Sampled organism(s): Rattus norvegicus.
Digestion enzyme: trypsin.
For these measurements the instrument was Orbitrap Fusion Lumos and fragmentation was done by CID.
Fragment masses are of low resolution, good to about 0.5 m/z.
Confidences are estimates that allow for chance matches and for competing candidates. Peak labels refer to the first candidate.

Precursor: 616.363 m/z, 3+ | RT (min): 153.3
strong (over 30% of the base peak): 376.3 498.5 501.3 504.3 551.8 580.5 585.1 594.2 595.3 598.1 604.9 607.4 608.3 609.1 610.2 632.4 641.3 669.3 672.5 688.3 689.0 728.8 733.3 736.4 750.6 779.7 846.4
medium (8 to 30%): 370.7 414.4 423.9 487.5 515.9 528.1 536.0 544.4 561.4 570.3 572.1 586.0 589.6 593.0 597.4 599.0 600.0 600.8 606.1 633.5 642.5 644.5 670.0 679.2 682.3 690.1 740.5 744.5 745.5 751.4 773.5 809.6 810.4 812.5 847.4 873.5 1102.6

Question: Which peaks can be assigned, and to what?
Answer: 376.3 [y1 +K[+229.1629]], 504.3 [y2 +Q], 632.4 [y3 +Q], 745.5 [y4 +L], 873.5 [y5 +Q], 501.3 [y6^2 +Q], 607.4 [y8^2 +VI], 733.3 [b5], 846.4 [b6 +I], 423.9 [b6^2], 1102.6 [b8 +QQ], 551.8 [b8^2], 608.3 [b9^2 +L], 672.5 [b10^2 +Q], 736.4 [b11^2 +Q], 633.5 [y3 M+1], 847.4 [b6 M+1]

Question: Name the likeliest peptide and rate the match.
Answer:
1) [+229.1629]-SM[+15.9949]LGVIQQLQQK[+229.1629]	firm, 99%